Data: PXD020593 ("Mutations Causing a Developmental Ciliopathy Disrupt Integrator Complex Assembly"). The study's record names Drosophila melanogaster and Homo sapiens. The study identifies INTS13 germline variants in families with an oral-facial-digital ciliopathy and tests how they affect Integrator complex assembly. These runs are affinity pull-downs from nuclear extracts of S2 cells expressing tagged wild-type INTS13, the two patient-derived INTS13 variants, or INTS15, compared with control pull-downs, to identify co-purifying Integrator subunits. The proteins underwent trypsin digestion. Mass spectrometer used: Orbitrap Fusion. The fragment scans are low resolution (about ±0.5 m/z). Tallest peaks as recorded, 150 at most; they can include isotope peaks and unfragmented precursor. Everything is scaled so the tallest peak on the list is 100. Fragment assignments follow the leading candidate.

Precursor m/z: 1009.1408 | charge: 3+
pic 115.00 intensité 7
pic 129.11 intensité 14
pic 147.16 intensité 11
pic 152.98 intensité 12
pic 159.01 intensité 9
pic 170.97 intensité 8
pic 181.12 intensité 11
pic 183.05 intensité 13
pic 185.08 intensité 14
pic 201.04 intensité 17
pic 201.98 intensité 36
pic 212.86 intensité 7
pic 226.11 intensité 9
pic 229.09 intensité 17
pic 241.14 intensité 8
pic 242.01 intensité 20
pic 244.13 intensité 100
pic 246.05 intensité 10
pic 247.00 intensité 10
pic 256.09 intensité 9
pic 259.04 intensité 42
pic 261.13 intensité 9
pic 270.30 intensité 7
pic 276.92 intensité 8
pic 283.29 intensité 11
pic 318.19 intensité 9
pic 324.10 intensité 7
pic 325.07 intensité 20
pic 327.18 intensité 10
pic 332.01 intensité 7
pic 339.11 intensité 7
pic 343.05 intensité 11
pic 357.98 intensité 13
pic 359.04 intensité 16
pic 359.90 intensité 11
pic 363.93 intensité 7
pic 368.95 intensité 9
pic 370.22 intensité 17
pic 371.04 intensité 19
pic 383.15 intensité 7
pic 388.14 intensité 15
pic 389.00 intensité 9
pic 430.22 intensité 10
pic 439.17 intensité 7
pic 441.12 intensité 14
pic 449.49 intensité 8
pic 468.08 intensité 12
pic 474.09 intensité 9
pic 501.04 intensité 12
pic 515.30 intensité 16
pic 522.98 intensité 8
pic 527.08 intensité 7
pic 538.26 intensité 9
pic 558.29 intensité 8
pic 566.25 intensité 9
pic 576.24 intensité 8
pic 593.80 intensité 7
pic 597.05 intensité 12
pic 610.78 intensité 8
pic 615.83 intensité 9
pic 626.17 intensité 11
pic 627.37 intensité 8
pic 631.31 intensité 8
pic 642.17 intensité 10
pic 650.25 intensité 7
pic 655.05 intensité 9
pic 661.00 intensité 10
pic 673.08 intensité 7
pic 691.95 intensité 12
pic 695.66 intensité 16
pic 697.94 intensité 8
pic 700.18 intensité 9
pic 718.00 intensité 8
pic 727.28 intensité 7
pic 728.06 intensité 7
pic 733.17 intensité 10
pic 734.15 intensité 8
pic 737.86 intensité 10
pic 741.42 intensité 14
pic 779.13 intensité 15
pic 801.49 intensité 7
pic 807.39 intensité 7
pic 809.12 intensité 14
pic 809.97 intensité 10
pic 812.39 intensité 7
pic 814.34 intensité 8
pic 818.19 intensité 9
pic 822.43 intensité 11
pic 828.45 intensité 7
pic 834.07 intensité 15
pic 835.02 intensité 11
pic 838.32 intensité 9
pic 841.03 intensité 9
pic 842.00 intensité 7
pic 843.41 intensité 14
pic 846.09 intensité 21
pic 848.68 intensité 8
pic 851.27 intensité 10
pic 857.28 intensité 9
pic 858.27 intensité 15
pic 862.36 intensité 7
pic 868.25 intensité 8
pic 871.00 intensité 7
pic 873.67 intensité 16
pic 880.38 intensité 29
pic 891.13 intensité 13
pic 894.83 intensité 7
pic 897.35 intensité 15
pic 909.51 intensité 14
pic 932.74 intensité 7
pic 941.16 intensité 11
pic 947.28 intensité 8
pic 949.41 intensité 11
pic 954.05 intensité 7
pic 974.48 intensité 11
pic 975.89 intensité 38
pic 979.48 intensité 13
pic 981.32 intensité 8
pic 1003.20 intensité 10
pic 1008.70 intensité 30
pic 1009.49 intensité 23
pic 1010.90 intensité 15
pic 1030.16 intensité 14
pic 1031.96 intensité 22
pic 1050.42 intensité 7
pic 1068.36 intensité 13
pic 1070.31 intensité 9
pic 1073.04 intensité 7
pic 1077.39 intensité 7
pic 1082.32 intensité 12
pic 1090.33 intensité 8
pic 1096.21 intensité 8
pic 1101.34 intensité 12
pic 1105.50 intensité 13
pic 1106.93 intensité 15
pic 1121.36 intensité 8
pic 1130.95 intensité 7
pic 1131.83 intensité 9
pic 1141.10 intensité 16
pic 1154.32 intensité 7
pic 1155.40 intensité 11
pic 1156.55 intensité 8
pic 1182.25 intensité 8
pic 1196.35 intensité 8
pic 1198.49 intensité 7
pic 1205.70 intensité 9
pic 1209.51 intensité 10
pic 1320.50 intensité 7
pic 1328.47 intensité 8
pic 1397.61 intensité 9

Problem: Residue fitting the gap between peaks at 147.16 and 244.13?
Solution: The gap amounts to 96.97; the matching residue is proline (P) at residue mass 97.05.

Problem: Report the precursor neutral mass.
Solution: Neutral mass: 3024.401 Da; formula: (m/z − 1.00728) × 3.

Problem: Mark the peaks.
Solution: 147.16 -> y(1) +K, 244.13 -> y(2) +P, 359.04 -> y(3) +D, 981.32 -> y(8), 1397.61 -> y(12), 897.35 -> y(15)^2 +VC(+57.02)H, 975.89 -> y(17)^2 +GV, 1031.96 -> y(18)^2 +L, 1105.50 -> y(19)^2 +F, 1141.10 -> y(20)^2 +A, 1205.70 -> y(21)^2 +E, 201.98 -> b(2) +SN, 259.04 -> b(3) +G, 388.14 -> b(4) +E, 858.27 -> b(16)^2, 226.11 -> y(2)-18, 242.01 -> b(3)-17, 371.04 -> b(4)-17, 468.08 -> b(5)-17, 727.28 -> b(7)-18, 1003.20 -> p-18^3

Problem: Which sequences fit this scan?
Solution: SNGEPMEAFLGVVC(+57.02)HSLDTSLFQFDPK
Certainty: very strong, 99%